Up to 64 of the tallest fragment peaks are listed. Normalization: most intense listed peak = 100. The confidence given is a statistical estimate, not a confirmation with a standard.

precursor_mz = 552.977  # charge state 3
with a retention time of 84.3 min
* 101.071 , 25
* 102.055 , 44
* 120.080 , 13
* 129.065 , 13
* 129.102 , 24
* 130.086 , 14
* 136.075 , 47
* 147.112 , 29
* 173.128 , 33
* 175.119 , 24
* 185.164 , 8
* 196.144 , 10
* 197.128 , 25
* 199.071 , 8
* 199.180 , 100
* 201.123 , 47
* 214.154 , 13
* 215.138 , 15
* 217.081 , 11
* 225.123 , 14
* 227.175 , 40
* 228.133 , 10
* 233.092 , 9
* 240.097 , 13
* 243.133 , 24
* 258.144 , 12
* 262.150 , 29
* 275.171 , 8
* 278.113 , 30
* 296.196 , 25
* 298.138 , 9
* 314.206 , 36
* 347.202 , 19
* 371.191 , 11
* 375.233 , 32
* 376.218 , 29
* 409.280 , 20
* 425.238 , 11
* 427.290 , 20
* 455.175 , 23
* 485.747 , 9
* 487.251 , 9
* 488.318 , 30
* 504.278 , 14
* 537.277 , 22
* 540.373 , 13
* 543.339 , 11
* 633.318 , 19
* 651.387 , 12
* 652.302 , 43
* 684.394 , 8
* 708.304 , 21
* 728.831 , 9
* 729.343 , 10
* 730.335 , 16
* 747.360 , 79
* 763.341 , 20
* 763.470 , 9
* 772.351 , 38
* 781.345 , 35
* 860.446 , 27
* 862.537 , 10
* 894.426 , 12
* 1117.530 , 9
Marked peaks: 101.07: imm(Q), 102.06: imm(E), 129.10: y1-H2O, 130.09: y1-NH3, 147.11: y1, 199.18: a2, 227.18: b2, 258.14: y2-NH3, 275.17: y2, 296.20: b3-H2O, 314.21: b3, 371.19: int LEQ, 376.22: y3, 409.28: b4-H2O, 427.29: b4, 485.75: y8-H2O^2, 487.25: y4-NH3, 504.28: y4, 540.37: b5, 633.32: y5, 729.34: y6-H2O, 730.34: y6-NH3, 747.36: y6, 860.45: y7
Best candidate: LISLLEQINEQTQK, confident, 99%
Monoisotopic mass: 1655.9094 Da
Explained intensity: 45%
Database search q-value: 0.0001
Residues the ladder does not order: E6-Q7

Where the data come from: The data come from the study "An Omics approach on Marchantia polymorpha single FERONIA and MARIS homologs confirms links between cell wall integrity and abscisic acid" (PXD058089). The sample was obtained from Marchantia polymorpha. Conditions of this sample: run type: fraction series; material: thallus with rhizoids; pooled conditions: Tak-1, Tak-2, Mpfer-1, Mpmri-1; extract: strong cation exchange fractionation; fraction: SCX fraction 7. Digested with trypsin. Tandem mass spectra were obtained on Q Exactive Plus by means of HCD fragmentation.